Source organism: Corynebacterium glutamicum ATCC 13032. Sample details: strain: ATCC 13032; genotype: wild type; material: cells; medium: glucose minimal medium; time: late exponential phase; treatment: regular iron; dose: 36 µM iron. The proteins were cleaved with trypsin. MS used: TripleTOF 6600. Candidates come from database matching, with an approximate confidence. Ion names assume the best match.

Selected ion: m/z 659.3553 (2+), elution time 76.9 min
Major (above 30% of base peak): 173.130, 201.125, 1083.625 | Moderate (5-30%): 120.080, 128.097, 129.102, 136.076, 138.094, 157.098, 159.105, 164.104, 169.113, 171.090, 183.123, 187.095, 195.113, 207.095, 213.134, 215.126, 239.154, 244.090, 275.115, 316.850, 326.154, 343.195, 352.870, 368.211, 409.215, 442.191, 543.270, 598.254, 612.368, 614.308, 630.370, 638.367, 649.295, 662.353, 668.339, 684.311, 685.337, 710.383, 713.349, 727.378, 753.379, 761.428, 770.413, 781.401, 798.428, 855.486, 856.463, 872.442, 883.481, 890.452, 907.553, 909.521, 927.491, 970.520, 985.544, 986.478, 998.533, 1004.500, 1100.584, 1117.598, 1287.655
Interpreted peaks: y2 +TS 207.095; y6 662.353; y7 +V 761.428; y8 +E 890.452; y9 +N 1004.500; y10 +L 1117.598; b2 +SI 201.125; b8 927.491; b9 +A 998.533; y8-H2O 872.442; y9-H2O 986.478; y10-NH3 1100.584; b6-H2O 638.367; a2 173.130
Peptide call: SILNEVRDALTS - confident, 99%
Modified residues: none | Elemental formula: C55H96N16O21 | Monoisotopic mass: 1316.6936 Da | Precursor mass error: +1.9 ppm | Share of listed intensity explained: 37% | Bond coverage: 8 of 11 | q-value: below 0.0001 | Organism: Corynebacterium glutamicum | Precursor neutral mass: 1316.696 Da